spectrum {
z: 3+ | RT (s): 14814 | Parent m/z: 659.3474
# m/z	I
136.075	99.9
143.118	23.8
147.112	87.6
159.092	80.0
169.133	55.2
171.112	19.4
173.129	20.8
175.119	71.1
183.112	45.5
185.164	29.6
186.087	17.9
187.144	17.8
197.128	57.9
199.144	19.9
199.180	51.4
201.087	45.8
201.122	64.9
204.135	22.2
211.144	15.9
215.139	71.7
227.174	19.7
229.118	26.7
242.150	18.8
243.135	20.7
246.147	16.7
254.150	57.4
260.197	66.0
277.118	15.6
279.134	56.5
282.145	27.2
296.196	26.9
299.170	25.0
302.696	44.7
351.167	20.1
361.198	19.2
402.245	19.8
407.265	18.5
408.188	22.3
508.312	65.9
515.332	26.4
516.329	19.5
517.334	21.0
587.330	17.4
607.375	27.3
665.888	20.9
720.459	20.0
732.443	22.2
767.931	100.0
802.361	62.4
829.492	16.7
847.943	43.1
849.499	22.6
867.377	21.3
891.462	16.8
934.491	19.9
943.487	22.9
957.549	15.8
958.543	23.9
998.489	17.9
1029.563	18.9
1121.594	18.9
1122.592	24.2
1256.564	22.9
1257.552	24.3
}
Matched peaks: y1 +K = 147.112, y2 +L = 260.197, y3 +F = 407.265, y3++ = 204.135, y4 +T = 508.312, y5 +V = 607.375, y6 +I = 720.459, y7 +E = 849.499, y11++ = 665.888, y13++ +GF = 767.931, y14++ +C[Carbamidomethyl] = 847.943, b3 +[Gln->pyro-Glu]-QGL = 282.145, b7 = 802.361, b9 +PV = 998.489, b11 +EE = 1256.564, y4-NH3++ = 246.147, a3 = 254.150, GFR internal = 361.198
Peptide matches: {"[Gln->pyro-Glu]-QGLC[Carbamidomethyl]GFRPVEEIVTFLK": "near certain"}
Mods: cyclisation to pyroglutamate on the N-terminus and carbamidomethylation on C4
Chemical formula: C91H142N22O25S
Theoretical neutral mass: 1975.0237 Da
Precursor error: -1.7 ppm
Share of listed intensity explained: 33%
Bonds covered: 12 of 16
Protein match: Mannose-6-phosphate isomerase (MPI, P34949)
Residues: 146-162
Neutral mass: 1975.020 Da
Residues the ladder does not order: Q1-L3, G5-F6, P8-V9

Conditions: Sample: Homo sapiens. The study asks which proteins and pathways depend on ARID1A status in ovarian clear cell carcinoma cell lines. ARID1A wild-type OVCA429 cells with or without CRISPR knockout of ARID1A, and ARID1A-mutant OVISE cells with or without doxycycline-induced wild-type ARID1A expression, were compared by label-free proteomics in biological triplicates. Fragmentation was done with HCD.